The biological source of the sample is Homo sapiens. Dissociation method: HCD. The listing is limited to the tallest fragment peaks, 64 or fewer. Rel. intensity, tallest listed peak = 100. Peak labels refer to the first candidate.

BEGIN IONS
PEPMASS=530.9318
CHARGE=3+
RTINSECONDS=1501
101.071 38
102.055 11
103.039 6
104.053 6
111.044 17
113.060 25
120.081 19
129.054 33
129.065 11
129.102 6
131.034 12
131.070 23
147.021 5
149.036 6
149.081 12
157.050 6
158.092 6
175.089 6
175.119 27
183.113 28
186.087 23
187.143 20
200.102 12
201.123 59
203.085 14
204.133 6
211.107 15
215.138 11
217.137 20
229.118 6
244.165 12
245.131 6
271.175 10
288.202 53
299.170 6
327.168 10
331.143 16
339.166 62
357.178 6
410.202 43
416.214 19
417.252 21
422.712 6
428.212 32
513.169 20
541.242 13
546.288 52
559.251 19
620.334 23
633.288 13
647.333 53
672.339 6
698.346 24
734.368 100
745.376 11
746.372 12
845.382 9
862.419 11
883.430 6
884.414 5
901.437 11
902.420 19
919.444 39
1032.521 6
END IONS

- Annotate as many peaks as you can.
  {"175.119": "y_1", "288.202": "y_2", "417.252": "y_3", "546.288": "y_4", "647.333": "y_5", "734.368": "y_6", "862.419": "y_7", "919.444": "y_8", "1032.521": "y_9", "229.118": "b_2", "357.178": "b_3", "428.212": "b_4", "559.251": "b_5", "672.339": "b_6", "158.092": "y_1-NH3", "271.175": "y_2-NH3", "422.712": "y_7-H2O²⁺", "901.437": "y_8-H2O", "902.420": "y_8-NH3", "211.107": "b_2-H2O", "339.166": "b_3-H2O", "410.202": "b_4-H2O", "541.242": "b_5-H2O", "102.055": "a_1", "201.123": "a_2", "175.089": "int(AM-CO)", "186.087": "int(GQ)", "200.102": "int(QA)", "203.085": "int(AM)", "217.137": "int(ML-CO)", "245.131": "int(ML)", "299.170": "int(VQA)", "331.143": "int(QAM)", "101.071": "imm Q", "104.053": "imm M"}

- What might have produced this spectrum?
  EVQAMLGQSTEELR
Match confidence: very strong, 99%

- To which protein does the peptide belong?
  Apolipoprotein E (APOE, P02649), residues 139 to 152.